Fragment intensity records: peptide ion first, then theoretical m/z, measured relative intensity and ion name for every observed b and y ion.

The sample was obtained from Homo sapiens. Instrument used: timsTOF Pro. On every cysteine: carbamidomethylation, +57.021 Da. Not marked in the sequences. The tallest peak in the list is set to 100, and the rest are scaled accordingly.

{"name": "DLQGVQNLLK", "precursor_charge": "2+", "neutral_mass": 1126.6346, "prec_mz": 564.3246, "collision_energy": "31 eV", "mz_values": [260.197, 373.281, 414.198, 487.324, 513.267, 615.382, 714.451, 771.472, 868.452, 899.531], "intensity_values": [39, 50, 25, 28, 37, 31, 47, 100, 30, 42], "ann": ["y2", "y3", "b4", "y4", "b5", "y5", "y6", "y7", "b8", "y8"]}

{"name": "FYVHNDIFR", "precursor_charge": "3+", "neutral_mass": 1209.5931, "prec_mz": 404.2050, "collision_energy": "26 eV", "mz_values": [322.187, 401.204, 435.271, 450.738, 532.270, 550.298, 664.341, 801.400, 889.420, 900.469], "intensity_values": [12, 51, 67, 42, 43, 61, 65, 100, 7, 18], "ann": ["y2", "y6 2+", "y3", "y7 2+", "y8 2+", "y4", "y5", "y6", "b7", "y7"]}

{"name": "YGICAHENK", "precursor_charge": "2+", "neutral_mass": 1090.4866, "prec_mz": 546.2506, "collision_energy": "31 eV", "mz_values": [261.156, 334.176, 390.198, 527.257, 565.244, 598.294, 702.303, 758.325, 871.409, 928.431, 945.388], "intensity_values": [100, 92, 95, 42, 93, 24, 90, 93, 74, 43, 26], "ann": ["y2", "b3", "y3", "y4", "b5", "y5", "b6", "y6", "y7", "y8", "b8"]}

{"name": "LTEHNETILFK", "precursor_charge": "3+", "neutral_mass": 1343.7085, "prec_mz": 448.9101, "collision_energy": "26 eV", "mz_values": [294.181, 407.265, 413.190, 501.274, 520.349, 565.796, 595.283, 616.320, 621.397, 724.326, 825.374, 864.483, 938.458, 1001.541, 1130.584], "intensity_values": [61, 69, 100, 67, 45, 73, 55, 74, 18, 42, 47, 97, 35, 58, 28], "ann": ["y2", "y3", "b7 2+", "y8 2+", "y4", "y9 2+", "b5", "y10 2+", "y5", "b6", "b7", "y7", "b8", "y8", "y9"]}